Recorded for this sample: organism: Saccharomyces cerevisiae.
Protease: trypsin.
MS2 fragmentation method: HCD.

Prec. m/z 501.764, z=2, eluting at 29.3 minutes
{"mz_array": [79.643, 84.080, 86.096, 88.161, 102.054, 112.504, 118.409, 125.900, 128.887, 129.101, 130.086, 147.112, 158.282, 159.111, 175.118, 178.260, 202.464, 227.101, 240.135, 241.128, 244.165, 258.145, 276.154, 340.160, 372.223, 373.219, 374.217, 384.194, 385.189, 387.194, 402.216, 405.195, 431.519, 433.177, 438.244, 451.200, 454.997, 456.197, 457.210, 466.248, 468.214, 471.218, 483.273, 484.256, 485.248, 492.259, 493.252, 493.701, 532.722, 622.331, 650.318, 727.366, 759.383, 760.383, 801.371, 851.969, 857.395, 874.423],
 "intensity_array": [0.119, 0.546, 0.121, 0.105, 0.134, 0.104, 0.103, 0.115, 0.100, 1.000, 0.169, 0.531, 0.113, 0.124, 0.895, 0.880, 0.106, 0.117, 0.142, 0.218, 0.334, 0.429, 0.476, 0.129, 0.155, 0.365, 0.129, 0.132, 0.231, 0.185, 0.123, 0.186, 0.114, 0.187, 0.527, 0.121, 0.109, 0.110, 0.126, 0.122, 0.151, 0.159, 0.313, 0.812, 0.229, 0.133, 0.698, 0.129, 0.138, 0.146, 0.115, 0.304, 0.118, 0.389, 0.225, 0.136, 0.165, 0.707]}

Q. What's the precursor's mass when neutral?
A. Subtract 1.00728 from the m/z and multiply the result by 2: 1001.513 Da.

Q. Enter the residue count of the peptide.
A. It contains 8 residues.

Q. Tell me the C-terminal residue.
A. Lysine, K.

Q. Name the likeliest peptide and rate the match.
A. KNNQIEEK
Reliability: confident

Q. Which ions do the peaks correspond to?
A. 84.080 = K-17 immonium, 86.096 = L/I immonium, 102.054 = E immonium, 129.101 = y1-18, 130.086 = y1-17, 147.112 = y1, 258.145 = y2-18, 276.154 = y2, 340.160 = b3-17, 387.194 = y3-18, 405.195 = y3, 468.214 = b4-17, 485.248 = b4, 493.252 = prec-17^2+, 727.366 = b6, 760.383 = y6, 857.395 = y7-17, 874.423 = y7